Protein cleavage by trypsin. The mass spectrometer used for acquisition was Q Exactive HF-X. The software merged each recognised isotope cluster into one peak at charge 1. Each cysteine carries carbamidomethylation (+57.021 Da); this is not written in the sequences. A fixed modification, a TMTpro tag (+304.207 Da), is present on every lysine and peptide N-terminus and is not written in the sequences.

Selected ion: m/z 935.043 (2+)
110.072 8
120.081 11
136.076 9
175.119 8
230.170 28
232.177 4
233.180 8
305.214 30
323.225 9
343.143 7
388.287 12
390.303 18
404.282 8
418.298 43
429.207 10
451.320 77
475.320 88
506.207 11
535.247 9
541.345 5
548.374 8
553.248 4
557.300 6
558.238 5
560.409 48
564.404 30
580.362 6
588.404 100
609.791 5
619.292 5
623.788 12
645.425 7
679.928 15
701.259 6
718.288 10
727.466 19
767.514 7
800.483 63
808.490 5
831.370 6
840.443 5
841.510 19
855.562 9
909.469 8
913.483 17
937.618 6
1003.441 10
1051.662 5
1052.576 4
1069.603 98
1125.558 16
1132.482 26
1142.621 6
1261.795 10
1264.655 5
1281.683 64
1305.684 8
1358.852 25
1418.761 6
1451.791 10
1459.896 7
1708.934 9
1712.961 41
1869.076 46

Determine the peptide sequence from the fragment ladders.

The uncharged mass of the precursor at m/z 935.043 (2+) is 1868.071 Da.

Here is the y series, read from the C-terminus and starting from water plus a proton (19.018):
y1 451.320: +432.302 = K(+304.21)
y2 564.404: +113.084 = L/I
y3 727.466: +163.062 = Y
y4 841.510: +114.044 = N
y6 1069.603: +228.093 = a gap, perhaps D + L/I, or E + V, or M + P, or N + N
y8 1281.683: +212.080 = a gap, perhaps D + P
y10 1451.791: +170.108 = a gap, perhaps A + V, or G + L/I
Remainder from the last y ion to MH+: 417.29 = L/I with the terminal +304.21

b series | from N-terminus | start H+ (1.007):
b1 418.298: +417.291 = L/I with the terminal +304.21
b2 475.320: +57.022 = G
b3 588.404: +113.084 = L/I
b5 800.483: +212.079 = a gap, perhaps D + P
b ion 1142.621: +342.138 = a gap, not read here
b ion 1305.684: +163.063 = Y
b ion 1418.761: +113.077 = L/I
Last b -> MH+ - H2O (whole peptide): 432.31 = K(+304.21)

Combined: LGL[gap 212.079][gap 228.093]NYLK. These steps give only the mass of each gap. L stands for leucine or isoleucine, which have the same mass.

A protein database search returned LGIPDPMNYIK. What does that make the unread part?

The gap of 212.079 is PD, calculated 212.080.
The gap of 228.093 is PM, calculated 228.093.
Its calculated mass is 1868.073 Da, and the precursor gives 1868.071.

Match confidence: near certain
Fragment ions: 136.08 (immonium Y) | 305.21 (intact tag) | 343.14 (internal-PMN) | 390.30 (a1) | 418.30 (b1) | 451.32 (y1) | 475.32 (b2) | 506.21 (internal-PMNY) | 560.41 (a3) | 564.40 (y2) | 588.40 (b3) | 619.29 (internal-PMNYI) | 718.29 (internal-PDPMNY) | 727.47 (y3) | 800.48 (b5) | 841.51 (y4) | 1052.58 (y6-NH3) | 1069.60 (y6) | 1142.62 (b8) | 1264.66 (y8-NH3) | 1281.68 (y8) | 1305.68 (b9) | 1418.76 (b10) | 1451.79 (y10) | 1869.08 (precursor)